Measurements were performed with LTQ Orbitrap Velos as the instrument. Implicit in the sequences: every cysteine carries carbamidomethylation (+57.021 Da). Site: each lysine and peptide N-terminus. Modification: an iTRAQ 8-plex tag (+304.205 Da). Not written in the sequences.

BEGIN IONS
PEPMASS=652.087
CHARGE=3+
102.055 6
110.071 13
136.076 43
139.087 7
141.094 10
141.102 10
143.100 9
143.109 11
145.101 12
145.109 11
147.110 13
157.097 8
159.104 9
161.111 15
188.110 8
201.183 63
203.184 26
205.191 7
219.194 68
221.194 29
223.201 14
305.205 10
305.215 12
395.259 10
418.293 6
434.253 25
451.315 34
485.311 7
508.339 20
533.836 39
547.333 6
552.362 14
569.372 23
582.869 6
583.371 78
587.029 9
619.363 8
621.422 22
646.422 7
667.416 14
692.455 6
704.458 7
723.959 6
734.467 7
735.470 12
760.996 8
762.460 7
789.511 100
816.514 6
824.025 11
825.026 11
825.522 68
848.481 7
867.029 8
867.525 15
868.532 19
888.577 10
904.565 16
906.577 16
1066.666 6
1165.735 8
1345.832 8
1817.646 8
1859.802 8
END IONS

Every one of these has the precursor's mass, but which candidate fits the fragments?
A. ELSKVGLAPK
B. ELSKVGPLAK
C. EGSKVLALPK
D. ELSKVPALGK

D = ELSKVPALGK. b and y ions matched: 12 for A, 12 for B, 3 for C and 17 for D.

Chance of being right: 0.99
Interpreted peaks:
mz,ion
102.055,E immonium
305.215,tag ion
395.259,y5^2+
434.253,b1
451.315,y1
508.339,y2
533.836,b4^2+
547.333,b2
583.371,b5^2+
621.422,y3
667.416,b7^2+
692.455,y4
704.458,y8^2+
723.959,b8^2+
760.996,y9^2+
789.511,y5
888.577,y6
1066.666,b4
1165.735,b5